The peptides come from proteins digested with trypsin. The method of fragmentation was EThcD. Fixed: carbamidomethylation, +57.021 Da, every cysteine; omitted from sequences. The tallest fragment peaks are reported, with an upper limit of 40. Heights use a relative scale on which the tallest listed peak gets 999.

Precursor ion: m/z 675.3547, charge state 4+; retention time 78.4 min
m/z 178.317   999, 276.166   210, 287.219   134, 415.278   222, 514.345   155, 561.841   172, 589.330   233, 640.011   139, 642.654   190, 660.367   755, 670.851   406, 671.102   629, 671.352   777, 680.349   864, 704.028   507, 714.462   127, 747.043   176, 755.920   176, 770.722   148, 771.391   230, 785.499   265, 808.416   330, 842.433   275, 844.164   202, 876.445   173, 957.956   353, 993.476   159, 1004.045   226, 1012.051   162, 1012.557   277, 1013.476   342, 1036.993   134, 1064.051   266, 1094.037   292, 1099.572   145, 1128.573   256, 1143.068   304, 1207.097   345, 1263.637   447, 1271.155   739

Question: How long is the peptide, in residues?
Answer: Its length is 26 residues.

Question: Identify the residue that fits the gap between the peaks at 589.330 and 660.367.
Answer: The gap comes to 71.037. The residue that fits is alanine (A), residue mass 71.037.

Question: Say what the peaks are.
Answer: 276.166 is y2+ +TR, 589.330 is y5+ +EAI, 660.367 is y6+ +A, 957.956 is z19++, 993.476 is z20++ +A, 1036.993 is z21++ +S, 1143.068 is z23++ +VL, 1207.097 is z24++ +Q, 1263.637 is z25++ +L, 642.654 is b19+++, 680.349 is b20+++ +I, 704.028 is b21+++ +A, 747.043 is b22+++ +E, 770.722 is b23+++ +A, 808.416 is b24+++ +I, 287.219 is c2+ +RL, 415.278 is c3+ +Q, 514.345 is c4+ +V, 714.462 is c6+ +LS, 785.499 is c7+ +A, 561.841 is c10++ +HVT, 755.920 is c14++, 1064.051 is c21++, 1128.573 is c22++ +E, 1271.155 is c25++ +AIT, 670.851 is parent-H2O++++, 671.102 is parent-NH3++++, 671.352 is parent-NH3++++ isotope

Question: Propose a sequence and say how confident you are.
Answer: RLQVLSAHVTTAESCTGGGIAEAITR
Chance of being right: 99%